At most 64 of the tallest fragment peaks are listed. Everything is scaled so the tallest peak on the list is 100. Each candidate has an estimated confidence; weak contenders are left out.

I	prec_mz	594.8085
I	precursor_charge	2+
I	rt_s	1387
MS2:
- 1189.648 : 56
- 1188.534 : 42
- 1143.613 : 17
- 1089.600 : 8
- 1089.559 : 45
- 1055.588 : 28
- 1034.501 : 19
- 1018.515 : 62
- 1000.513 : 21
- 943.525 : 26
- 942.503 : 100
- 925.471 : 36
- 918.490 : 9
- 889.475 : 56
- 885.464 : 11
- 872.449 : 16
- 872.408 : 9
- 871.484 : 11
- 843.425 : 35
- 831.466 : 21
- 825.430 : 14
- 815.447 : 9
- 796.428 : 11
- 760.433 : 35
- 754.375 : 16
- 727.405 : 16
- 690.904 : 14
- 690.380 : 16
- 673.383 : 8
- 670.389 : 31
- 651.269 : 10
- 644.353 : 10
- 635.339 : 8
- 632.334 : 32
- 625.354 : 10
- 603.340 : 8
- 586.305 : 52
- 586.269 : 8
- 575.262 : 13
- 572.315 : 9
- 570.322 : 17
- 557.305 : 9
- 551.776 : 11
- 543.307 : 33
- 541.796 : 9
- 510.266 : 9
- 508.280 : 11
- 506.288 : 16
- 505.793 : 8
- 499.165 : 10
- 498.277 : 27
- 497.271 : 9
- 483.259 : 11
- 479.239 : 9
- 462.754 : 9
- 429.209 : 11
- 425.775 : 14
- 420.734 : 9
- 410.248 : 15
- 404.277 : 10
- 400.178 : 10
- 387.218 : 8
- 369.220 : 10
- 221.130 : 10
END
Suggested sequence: VAEEKLGSQLD
Confidence: secure
Runners-up: nothing close
Modifications: none | Chemical formula: C50H85N13O20 | Calculated monoisotopic mass: 1187.6034 Da | Precursor mass error: -0.8 ppm | Explained intensity: 45% | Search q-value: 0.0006 | Cleavage: one end was not made by the enzyme | Order not fixed by the main ion series: S8-Q9
Assigned peaks: [(942.503, "b9"), (1018.515, "y9"), (889.475, "y8"), (586.305, "p-NH3^2"), (1089.559, "y10"), (925.471, "b9-NH3"), (760.433, "y7"), (632.334, "y6"), (670.389, "b6"), (1055.588, "b10"), (1000.513, "y9-H2O"), (727.405, "b7"), (872.449, "y8-NH3"), (796.428, "b8-H2O"), (557.305, "b5"), (462.754, "b9-H2O^2")]

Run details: Material from Arabidopsis thaliana was analysed. Sample details: material: seedlings; time: 10 days; extract: anti-GFP immunoprecipitation. Digestion: trypsin. Acquired on timsTOF Pro with CID.